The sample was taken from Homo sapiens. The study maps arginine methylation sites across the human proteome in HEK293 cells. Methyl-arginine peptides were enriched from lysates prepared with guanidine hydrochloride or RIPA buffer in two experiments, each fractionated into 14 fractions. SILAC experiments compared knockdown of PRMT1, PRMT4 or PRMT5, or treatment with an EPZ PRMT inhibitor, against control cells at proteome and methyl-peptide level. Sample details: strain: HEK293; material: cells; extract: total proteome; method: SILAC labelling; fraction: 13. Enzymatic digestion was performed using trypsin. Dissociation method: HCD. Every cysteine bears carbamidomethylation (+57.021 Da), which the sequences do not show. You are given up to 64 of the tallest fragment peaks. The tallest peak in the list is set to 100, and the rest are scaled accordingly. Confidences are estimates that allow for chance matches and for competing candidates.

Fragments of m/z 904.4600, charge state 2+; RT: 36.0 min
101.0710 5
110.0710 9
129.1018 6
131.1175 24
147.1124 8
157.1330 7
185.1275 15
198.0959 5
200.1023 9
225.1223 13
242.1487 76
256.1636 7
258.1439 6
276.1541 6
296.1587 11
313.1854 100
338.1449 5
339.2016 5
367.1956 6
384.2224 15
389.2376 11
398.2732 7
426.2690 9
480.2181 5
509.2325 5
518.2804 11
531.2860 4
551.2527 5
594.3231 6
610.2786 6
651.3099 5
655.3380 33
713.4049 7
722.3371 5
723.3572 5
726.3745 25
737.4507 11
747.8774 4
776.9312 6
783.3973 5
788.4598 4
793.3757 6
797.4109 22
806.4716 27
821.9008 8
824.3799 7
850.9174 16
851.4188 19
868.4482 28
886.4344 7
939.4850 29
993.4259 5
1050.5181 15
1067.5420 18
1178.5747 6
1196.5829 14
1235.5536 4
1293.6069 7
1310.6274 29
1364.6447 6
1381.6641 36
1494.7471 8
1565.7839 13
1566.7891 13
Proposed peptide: LQALANEQAAAAHELEK picked at isotope +1 [good]
Elemental formula: C77H127N23O27 | Monoisotopic mass: 1805.9272 Da | Share of listed intensity explained: 80% | Bond coverage: 15 of 16 | From protein: Kinectin (KTN1, Q86UP2) | Protein positions: 654-670 | Species: Homo sapiens
Fragment assignments: 147.1124 y1, 276.1541 y2, 389.2376 y3, 518.2804 y4, 655.3380 y5, 726.3745 y6, 797.4109 y7, 1067.5420 y10, 1196.5829 y11, 1310.6274 y12, 1381.6641 y13, 1494.7471 y14, 747.8774 y14^2+, 1565.7839 y15, 783.3973 y15^2+, 242.1487 b2, 313.1854 b3, 426.2690 b4, 868.4482 b8, 939.4850 b9, 129.1018 y1-H2O, 258.1439 y2-H2O, 1050.5181 y10-NH3, 1178.5747 y11-H2O, 1293.6069 y12-NH3, 1364.6447 y13-NH3, 225.1223 b2-NH3, 296.1587 b3-NH3, 594.3231 b6-NH3, 723.3572 b7-NH3, 851.4188 b8-NH3, 821.9008 b16-H2O^2+, 398.2732 a4, 157.1330 int AL-CO, 185.1275 int AL, 200.1023 int QA, 256.1636 int ALA, 338.1449 int AHE, 384.2224 int QALA, 509.2325 int HELE, 101.0710 Imm-Q, 110.0710 Imm-H, 1566.7891 y15 isotope